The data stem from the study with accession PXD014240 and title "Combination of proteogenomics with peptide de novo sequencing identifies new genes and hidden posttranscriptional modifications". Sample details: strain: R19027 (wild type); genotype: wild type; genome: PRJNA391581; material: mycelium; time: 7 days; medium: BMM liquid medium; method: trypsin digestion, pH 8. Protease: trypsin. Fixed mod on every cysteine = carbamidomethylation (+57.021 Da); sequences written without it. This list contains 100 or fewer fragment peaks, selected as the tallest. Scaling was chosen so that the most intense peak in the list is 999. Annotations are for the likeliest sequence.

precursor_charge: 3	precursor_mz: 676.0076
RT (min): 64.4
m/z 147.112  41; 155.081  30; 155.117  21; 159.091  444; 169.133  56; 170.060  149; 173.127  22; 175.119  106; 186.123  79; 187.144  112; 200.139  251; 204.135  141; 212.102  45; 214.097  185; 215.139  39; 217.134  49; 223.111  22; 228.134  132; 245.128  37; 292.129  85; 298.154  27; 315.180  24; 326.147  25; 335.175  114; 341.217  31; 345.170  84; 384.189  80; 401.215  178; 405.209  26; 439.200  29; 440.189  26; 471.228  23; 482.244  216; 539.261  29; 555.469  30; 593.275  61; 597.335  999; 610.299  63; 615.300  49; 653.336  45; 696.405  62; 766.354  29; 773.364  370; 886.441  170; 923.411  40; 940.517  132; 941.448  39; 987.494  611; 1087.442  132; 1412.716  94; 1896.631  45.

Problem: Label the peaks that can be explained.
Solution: 147.112 (y1 +K), 204.135 (y2 +G), 335.175 (y3 +M), 482.244 (y4 +F), 610.299 (y5 +Q), 773.364 (y6 +Y), 886.441 (y7 +L), 987.494 (y8 +T), 615.300 (b4), 186.123 (y2-H2O), 593.275 (y5-NH3), 923.411 (b7-NH3), 345.170 (a2), 187.144 (internal-TL-CO), 212.102 (internal-NP), 215.139 (internal-TL), 292.129 (internal-YQ), 315.180 (internal-WK), 326.147 (internal-NPN), 405.209 (internal-LYQ), 440.189 (internal-NPNN), 159.091 (immonium W)

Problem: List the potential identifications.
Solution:
1) WWKNPNNVTLYQFMGK - probable, 95%
Probable co-eluting peptide: NIIGDEGGGGCGPFVPVPER [z=3] - 175.119 (y1), 228.134 (b2), 341.217 (b3), 401.215 (y3), 597.335 (y5), 696.405 (y6), 940.517 (y8), 1087.442 (b12)